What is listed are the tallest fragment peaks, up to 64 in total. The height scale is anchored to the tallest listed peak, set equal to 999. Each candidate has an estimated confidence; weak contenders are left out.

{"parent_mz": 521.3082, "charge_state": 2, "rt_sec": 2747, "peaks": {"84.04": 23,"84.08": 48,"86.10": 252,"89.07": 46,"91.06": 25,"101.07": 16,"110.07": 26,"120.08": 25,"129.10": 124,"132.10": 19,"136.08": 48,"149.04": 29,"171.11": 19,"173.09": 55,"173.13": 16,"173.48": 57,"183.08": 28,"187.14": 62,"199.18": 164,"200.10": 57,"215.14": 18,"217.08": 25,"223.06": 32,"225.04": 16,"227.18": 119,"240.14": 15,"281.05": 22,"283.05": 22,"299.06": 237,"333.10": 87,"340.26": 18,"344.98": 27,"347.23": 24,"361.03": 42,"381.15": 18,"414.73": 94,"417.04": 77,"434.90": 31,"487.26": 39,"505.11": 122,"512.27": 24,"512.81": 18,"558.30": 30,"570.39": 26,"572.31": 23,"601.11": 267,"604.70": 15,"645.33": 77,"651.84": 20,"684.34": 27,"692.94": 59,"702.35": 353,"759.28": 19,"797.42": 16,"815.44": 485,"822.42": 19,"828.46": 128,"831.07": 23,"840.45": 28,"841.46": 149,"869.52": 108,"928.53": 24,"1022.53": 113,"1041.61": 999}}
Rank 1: LLLGSASRAPG
Assignment confidence: near certain
Other contenders: none
Modified residues: none; Molecular formula: C45H80N14O14; Precursor error: +3.8 ppm; Share of listed intensity explained: 52%; Cleavages seen: 7 of 10; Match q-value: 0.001; From protein: Protein FAM171A2 (FAM171A2, A8MVW0); Protein positions: 19-29; Taxon: Homo sapiens; Observed mass: 1040.602 Da; Order not shown by the fragments: S7-A9, P10-G11
What each peak is: 86.10 is imm L/I | 173.09 is y2 | 199.18 is a2 | 227.18 is b2 | 340.26 is b3 | 487.26 is y5 | 558.30 is y6 | 645.33 is y7 | 684.34 is y8-H2O | 702.35 is y8 | 797.42 is y9-H2O | 815.44 is y9 | 869.52 is b9 | 928.53 is y10 | 1041.61 is prec

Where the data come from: The sample is from Homo sapiens. The sample: run type: fraction series; strain: SK-N-MC expressing HLA-A*02:01; material: cells; health: Ewing sarcoma; treatment: untreated; extract: HLA class I peptides (bb7.2 immunoprecipitation); fraction: 7. Digestion enzyme: none used. Instrument = Orbitrap Fusion.